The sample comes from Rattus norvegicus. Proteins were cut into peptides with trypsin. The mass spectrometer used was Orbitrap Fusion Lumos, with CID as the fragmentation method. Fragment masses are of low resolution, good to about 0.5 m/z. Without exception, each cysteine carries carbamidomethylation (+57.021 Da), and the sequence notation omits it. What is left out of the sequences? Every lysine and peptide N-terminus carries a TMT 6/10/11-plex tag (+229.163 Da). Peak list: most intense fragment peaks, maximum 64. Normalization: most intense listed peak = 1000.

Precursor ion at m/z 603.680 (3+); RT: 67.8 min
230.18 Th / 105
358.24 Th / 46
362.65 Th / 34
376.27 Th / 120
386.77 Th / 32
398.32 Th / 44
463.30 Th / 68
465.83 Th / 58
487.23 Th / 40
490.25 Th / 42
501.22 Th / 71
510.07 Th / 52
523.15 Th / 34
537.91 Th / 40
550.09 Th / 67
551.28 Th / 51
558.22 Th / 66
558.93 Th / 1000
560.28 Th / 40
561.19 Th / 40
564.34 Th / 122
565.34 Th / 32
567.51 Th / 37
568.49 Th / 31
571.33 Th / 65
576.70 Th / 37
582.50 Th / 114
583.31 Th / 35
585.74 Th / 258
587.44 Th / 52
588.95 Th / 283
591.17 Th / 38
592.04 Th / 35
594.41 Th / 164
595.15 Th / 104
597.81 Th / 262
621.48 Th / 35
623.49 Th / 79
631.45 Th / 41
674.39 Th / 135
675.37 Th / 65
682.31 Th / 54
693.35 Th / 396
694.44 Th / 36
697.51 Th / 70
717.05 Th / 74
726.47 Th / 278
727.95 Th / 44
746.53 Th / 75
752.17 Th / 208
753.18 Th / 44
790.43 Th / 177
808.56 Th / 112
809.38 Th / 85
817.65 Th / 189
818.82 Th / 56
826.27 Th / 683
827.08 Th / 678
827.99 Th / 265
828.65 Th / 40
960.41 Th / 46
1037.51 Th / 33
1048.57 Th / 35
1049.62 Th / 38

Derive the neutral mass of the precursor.
1808.018 Da [(m/z − 1.00728) × 3].

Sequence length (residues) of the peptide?
Number of residues: 11.

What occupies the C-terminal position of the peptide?
Lysine, written K.

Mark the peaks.
ion	m/z
y1 +K	376.27
y2 +S	463.30
y3 +T	564.34
y4 +E	693.35
y5 +D	808.56
y8 +GTA	1037.51
y10++ +GK	726.47
b7++	558.93
b8++ +E	623.49
y5-H2O	790.43
parent-H2O+++	597.81
y3 isotope	565.34
y4 isotope	694.44

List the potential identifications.
#1 QGKGTADETSK (99%)